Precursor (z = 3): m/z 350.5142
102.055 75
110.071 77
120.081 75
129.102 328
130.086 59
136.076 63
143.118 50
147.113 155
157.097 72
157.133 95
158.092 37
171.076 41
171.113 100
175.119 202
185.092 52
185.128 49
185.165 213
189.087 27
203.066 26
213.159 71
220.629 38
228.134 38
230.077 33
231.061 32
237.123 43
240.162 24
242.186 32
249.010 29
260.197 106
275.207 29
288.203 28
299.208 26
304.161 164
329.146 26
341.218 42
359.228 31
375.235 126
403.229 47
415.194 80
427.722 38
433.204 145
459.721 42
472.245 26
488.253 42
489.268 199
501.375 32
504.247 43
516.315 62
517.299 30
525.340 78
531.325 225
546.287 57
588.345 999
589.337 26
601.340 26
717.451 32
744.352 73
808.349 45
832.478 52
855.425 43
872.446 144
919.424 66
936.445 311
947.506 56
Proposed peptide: LKDM[Oxidation]LEER
Confidence: 99%
Other contenders: none close
PTMs: oxidation on M4; Bond coverage: 6 of 7; Precursor neutral mass: 1048.521 Da
Fragment annotation: 936.445 = y7, 175.119 = y1, 304.161 = y2, 433.204 = y3, 872.446 = y7-CH4SO, 415.194 = y3-H2O, 102.055 = immonium E, 744.352 = y6-CH4SO, 919.424 = y7-NH3, 546.287 = y4, 808.349 = y6, 504.247 = b4, 459.721 = y7-H2O^2+, 158.092 = y1-NH3, 242.186 = b2

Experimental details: Sampled organism(s): Nicotiana benthamiana. Sample conditions: material: leaf nuclear fractions and isolated Cajal bodies; extract: fluorescence-activated sorted nuclei and particles, crosslink reversed; method: label-free, Orbitrap Exploris 480, top20 HCD; pooled peak list. Protease: trypsin. Note that fragments of known charge are reported as if singly charged.